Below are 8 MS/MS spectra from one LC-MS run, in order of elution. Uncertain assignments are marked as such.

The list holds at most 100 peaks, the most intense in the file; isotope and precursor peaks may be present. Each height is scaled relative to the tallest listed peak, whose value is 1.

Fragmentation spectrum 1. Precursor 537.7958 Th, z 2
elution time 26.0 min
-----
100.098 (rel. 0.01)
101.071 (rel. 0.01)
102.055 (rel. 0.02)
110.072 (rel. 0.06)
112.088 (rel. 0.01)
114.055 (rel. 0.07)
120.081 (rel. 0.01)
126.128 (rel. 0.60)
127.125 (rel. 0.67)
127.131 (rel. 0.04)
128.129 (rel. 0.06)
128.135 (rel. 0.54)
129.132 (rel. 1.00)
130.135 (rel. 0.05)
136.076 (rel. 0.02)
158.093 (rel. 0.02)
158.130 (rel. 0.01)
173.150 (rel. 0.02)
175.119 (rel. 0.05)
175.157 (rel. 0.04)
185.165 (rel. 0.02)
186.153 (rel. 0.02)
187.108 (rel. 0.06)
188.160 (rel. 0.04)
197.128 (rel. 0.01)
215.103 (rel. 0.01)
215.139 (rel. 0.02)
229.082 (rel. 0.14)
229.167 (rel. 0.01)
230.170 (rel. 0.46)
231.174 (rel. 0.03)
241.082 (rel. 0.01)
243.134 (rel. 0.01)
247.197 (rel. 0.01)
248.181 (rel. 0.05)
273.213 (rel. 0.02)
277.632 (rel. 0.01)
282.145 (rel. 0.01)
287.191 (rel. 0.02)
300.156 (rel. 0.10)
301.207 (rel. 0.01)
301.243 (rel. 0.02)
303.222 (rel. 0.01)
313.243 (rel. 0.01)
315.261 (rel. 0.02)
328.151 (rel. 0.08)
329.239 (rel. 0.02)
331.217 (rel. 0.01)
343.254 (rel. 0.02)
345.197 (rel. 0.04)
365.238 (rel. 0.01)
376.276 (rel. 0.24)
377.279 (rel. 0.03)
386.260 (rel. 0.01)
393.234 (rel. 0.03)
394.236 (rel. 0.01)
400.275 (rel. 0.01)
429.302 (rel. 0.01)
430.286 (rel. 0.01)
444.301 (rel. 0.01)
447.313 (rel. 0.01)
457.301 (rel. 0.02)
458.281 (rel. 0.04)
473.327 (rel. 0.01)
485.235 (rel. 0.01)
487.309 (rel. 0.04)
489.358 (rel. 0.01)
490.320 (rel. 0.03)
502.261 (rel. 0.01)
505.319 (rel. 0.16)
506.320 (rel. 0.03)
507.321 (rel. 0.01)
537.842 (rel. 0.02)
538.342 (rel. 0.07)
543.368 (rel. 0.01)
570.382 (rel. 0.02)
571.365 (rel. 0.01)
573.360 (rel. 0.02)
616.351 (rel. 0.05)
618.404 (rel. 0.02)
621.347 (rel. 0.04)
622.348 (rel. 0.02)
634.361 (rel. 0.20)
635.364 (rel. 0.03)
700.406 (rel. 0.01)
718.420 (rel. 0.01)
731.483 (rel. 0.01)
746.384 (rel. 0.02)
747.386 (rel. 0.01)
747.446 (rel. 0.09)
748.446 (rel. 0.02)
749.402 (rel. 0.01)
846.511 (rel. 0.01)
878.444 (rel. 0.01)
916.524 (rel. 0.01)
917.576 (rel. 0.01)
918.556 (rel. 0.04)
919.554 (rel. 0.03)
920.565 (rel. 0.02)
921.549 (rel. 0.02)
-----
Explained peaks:
- 102.055: immonium E
- 114.055: b1
- 126.128: reporter
- 127.125: reporter
- 127.131: reporter
- 128.129: reporter
- 128.135: reporter
- 129.132: reporter
- 130.135: reporter
- 229.082: b2
- 230.170: intact tag
- 231.174: intact tag M+1
- 300.156: a3
- 328.151: b3
- 376.276: y1
- 377.279: y1 M+1
- 487.309: y2-H2O
- 505.319: y2
- 506.320: y2 M+1
- 507.321: y2 M+2
- 616.351: y3-H2O
- 634.361: y3
- 635.364: y3 M+1
- 747.446: y4
- 748.446: y4 M+1
- 846.511: y5
Peptide call: [Acetyl]-ADVIEEK[TMT6plex]
Certainty: 0.90
Calculated mass: 1073.5807 Da | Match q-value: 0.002

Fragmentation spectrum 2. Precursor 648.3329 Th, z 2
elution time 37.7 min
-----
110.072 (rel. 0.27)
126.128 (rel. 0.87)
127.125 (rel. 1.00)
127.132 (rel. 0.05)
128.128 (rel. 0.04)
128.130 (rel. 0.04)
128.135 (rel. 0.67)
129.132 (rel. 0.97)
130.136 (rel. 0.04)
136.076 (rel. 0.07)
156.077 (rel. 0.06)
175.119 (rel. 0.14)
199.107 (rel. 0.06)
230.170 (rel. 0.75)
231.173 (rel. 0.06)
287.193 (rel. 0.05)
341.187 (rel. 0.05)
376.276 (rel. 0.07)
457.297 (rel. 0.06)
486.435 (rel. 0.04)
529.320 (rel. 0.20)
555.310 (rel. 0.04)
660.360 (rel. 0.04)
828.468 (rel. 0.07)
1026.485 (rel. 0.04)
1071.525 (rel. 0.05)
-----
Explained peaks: -
Peptide call: no reliable match

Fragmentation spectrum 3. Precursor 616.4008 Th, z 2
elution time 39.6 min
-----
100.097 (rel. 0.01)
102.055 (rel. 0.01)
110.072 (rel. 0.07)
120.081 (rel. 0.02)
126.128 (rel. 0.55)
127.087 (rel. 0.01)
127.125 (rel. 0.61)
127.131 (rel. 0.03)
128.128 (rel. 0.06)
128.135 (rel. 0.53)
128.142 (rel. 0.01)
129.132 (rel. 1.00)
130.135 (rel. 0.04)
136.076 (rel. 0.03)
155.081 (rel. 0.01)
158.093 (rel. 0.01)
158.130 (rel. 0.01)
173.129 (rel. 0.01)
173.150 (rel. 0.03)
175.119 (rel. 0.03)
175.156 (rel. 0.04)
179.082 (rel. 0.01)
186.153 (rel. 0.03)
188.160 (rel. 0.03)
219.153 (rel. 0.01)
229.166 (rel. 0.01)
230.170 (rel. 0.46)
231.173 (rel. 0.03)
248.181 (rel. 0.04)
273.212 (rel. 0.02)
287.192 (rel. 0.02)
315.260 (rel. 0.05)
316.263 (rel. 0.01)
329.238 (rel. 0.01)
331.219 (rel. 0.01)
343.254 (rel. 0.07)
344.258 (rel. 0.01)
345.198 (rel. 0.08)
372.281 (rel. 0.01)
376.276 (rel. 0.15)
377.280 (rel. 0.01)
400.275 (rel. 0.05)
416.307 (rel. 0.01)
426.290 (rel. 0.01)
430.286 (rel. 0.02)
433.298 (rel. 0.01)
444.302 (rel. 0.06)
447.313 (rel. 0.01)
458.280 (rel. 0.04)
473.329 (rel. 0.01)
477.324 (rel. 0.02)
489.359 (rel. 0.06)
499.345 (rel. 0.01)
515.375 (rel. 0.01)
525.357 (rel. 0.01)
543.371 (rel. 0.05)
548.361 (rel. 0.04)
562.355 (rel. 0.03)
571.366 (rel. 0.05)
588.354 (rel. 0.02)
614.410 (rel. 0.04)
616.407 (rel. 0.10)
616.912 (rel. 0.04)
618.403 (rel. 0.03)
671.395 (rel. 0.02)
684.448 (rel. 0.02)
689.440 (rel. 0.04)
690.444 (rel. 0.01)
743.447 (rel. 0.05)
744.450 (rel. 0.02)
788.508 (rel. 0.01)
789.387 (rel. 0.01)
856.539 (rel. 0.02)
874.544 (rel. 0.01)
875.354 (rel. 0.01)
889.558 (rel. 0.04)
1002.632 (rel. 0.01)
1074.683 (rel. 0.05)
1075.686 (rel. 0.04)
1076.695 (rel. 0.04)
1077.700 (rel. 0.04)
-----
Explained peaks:
- 102.055: immonium E
- 126.128: reporter
- 127.125: reporter
- 127.131: reporter
- 128.128: reporter
- 128.135: reporter
- 128.142: reporter
- 129.132: reporter
- 130.135: reporter
- 230.170: intact tag
- 231.173: intact tag M+1
- 315.260: a1
- 316.263: a1 M+1
- 343.254: b1
- 344.258: b1 M+1
- 376.276: y1
- 377.280: y1 M+1
- 416.307: a2
- 426.290: b2-H2O
- 444.302: b2
- 489.359: y2
- 515.375: a3
- 525.357: b3-H2O
- 543.371: b3
- 614.410: b4
- 616.407: prec 2+
- 616.912: prec 2+ M+1
- 618.403: y3
- 689.440: y4
- 690.444: y4 M+1
- 743.447: b5
- 744.450: b5 M+1
- 788.508: y5
- 856.539: b6
- 889.558: y6
Peptide call: [TMT6plex]-LTVAELK[TMT6plex]
Certainty: 0.45
Competing matches: [TMT6plex]-ITVAELK[TMT6plex], 0.45
Mass alone cannot separate the I and L versions.

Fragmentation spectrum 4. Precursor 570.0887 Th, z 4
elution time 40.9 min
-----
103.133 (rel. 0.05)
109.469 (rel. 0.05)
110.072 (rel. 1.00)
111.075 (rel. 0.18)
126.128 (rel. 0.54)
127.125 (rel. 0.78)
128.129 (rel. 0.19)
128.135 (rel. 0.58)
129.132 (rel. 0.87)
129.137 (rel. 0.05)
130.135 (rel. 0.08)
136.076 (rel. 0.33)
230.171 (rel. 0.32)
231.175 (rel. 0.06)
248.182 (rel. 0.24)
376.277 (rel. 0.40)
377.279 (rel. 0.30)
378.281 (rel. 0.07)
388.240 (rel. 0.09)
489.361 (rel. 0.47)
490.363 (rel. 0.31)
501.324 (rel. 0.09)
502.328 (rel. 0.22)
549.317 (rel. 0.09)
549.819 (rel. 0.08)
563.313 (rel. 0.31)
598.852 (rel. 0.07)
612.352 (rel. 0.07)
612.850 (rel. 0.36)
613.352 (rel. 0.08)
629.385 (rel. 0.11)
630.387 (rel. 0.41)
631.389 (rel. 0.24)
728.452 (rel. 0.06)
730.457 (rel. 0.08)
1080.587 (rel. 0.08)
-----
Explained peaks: -
Peptide call: no reliable match

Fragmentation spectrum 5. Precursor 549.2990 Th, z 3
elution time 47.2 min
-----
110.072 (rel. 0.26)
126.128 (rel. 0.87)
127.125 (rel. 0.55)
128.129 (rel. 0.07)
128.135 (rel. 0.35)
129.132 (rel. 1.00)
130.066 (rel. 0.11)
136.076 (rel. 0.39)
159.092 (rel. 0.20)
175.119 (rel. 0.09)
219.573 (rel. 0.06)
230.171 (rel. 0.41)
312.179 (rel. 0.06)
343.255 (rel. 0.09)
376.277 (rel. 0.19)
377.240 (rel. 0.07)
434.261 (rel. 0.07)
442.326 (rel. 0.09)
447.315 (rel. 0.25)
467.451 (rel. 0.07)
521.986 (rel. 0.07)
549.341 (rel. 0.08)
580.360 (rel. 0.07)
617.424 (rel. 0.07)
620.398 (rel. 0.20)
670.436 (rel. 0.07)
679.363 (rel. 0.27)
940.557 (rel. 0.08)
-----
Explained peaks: -
Peptide call: unassigned

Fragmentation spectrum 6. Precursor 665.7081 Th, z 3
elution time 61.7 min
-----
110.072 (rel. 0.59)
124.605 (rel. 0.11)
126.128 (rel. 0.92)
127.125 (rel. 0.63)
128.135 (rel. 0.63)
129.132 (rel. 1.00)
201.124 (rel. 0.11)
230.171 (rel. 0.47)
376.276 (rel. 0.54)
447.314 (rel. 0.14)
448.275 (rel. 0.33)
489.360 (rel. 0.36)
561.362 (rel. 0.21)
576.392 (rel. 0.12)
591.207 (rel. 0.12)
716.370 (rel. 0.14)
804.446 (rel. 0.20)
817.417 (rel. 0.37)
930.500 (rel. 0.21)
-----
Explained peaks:
- 110.072: immonium H
- 126.128: reporter
- 127.125: reporter
- 128.135: reporter
- 129.132: reporter
- 230.171: intact tag
- 376.276: y1
- 489.360: y2
- 716.370: b4
- 817.417: b5
- 930.500: b6
Peptide call: [TMT6plex]-EELDTLLNHPDIK[TMT6plex]
Certainty: 0.90
Calculated mass: 1994.1090 Da | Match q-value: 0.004

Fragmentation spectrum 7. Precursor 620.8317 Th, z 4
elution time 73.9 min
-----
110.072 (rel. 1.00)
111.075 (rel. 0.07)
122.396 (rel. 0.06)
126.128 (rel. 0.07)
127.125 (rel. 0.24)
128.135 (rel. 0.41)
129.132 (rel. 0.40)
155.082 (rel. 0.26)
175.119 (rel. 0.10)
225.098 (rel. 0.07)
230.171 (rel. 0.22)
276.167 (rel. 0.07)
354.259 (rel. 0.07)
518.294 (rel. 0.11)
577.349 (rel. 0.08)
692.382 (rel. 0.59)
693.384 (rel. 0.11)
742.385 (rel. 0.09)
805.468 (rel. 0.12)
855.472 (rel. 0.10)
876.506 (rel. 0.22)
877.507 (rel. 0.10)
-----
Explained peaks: -
Peptide call: unidentified

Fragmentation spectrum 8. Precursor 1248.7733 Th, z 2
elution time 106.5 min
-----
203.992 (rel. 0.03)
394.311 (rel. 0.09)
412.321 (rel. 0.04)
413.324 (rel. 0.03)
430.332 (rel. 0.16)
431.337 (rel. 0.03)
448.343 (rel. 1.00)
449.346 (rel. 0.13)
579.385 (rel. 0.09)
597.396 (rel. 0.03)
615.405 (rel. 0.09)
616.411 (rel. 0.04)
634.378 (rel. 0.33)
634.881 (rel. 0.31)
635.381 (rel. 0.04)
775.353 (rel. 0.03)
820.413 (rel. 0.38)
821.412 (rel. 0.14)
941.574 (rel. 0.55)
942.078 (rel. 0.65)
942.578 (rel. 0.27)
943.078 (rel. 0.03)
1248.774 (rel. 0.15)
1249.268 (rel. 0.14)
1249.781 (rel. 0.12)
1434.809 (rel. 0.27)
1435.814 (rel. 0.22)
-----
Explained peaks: -
Peptide call: none found

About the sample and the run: Biological source: Danio rerio. Tissue homogenized in urea/thiourea/CHAPS/TEAB; TCEP reduction, iodoacetamide alkylation, overnight trypsin digestion; TMT-6plex labelling and pooling; nanoLC gradient 5–95% acetonitrile, data-dependent acquisition on Q Exactive. Experimental condition: material: testis; time: 21 days exposure. The digestion used trypsin. The instrument used was Q Exactive.